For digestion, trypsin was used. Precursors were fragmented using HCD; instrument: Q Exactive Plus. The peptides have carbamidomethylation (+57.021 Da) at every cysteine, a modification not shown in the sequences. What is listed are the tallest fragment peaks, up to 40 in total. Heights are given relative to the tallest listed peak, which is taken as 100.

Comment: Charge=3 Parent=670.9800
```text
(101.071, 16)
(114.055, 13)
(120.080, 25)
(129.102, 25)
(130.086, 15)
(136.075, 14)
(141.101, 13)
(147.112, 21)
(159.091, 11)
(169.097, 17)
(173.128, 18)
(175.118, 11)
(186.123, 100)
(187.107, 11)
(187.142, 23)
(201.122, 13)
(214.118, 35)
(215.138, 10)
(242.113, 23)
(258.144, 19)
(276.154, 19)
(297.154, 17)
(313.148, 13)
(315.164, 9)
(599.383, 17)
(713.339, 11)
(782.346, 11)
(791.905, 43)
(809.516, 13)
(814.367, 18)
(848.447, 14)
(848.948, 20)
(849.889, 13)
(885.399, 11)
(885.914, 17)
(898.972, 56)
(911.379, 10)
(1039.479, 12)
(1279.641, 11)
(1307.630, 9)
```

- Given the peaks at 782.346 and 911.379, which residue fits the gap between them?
  The distance between the peaks is 129.033, which fits the residue mass of glutamate (E), 129.043.

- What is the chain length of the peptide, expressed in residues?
  Residue count: 17.

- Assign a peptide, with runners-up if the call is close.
  [Acetyl]-AQAASDSWLKEFEEAMR - 99%

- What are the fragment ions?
  Imm-Q 101.071, b1 114.055, Imm-F 120.080, Imm-W 159.091, y1 175.118, a2 214.118, b2 242.113, b3 313.148, y11 2+ 713.339, y6 782.346, y13 2+ 814.367, y14 2+ 849.889, y15 2+ 885.399, y7 911.379, y8 1039.479

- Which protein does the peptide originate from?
  t-SNARE coiled-coil homology domain-containing protein (AXG93_4382s1140, A0A176VNL5), residues 2 to 18 (shared; other genes: 1).